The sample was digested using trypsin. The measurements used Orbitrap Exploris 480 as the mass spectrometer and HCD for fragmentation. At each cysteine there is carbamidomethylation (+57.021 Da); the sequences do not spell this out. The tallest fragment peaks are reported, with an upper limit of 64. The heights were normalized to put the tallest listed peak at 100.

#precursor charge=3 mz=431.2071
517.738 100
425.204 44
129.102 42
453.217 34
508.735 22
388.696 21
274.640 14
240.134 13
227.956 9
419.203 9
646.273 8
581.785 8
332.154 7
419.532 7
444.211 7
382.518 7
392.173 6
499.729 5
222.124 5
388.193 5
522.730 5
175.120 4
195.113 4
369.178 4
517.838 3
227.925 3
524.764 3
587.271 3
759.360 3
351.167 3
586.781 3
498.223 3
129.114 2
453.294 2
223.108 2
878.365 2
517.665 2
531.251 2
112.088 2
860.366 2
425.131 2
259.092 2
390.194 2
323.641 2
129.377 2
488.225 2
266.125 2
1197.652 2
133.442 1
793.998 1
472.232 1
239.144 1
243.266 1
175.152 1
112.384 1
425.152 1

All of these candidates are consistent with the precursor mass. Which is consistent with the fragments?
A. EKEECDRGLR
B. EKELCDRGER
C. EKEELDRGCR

The answer is C. Matching the b and y ions to the spectrum gives 5 for A, 4 for B and 8 for C.

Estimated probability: 99%
Annotation: 517.738 -> y8++, 425.204 -> p-H2O+++, 453.217 -> y7++, 508.735 -> y8-H2O++, 388.696 -> y6++, 274.640 -> y4++, 240.134 -> b2-H2O+, 646.273 -> y5-NH3+, 581.785 -> y9++, 332.154 -> y5++, 444.211 -> y7-H2O++, 392.173 -> y3+, 388.193 -> y9+++, 175.120 -> y1+, 369.178 -> b3-H2O+, 759.360 -> y6-NH3+, 498.223 -> b4-H2O+, 129.114 -> immonium R, 531.251 -> y4-NH3+, 112.088 -> immonium R-NH3, 259.092 -> internal EE, 323.641 -> y5-NH3++, 266.125 -> y4-NH3++